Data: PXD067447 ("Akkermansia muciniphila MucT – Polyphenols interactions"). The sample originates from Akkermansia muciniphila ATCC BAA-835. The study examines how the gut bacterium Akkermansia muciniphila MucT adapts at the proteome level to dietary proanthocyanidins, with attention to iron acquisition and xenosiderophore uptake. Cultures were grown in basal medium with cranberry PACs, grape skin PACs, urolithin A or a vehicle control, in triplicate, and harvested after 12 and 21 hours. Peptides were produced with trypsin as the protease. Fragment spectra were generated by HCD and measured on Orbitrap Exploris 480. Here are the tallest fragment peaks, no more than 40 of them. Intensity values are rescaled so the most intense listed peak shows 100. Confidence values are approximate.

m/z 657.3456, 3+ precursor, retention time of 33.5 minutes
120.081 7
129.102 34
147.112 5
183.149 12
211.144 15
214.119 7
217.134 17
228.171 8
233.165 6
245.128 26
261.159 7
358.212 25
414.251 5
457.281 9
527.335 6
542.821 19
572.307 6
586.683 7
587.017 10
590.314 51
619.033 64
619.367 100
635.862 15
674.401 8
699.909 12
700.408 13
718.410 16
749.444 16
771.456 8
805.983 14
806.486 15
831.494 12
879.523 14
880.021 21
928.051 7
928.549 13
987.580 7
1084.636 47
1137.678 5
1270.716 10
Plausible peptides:
1. VNVSSMLDGPGNYKITFK (tentative, 55%)
2. VNIGSM[+15.9949]LNGPGNYKITFK as its M+1 isotope (speculative, 5%)
The fragments do not clearly separate these candidates.
Measured neutral mass: 1969.015 Da
Assignments (top candidate):
147.112: y1
214.119: b2
129.102: y1-H2O
120.081: imm. F
Probable second peptide in the scan: IPFIVKWPGVIKPGTTSK, charge 3, m/z 656.73; its peaks: b2 211.144, b3 358.212, y6 590.314, y7 718.410, y8 831.494, y10 987.580, y11 1084.636, b10 1137.678, y12 1270.716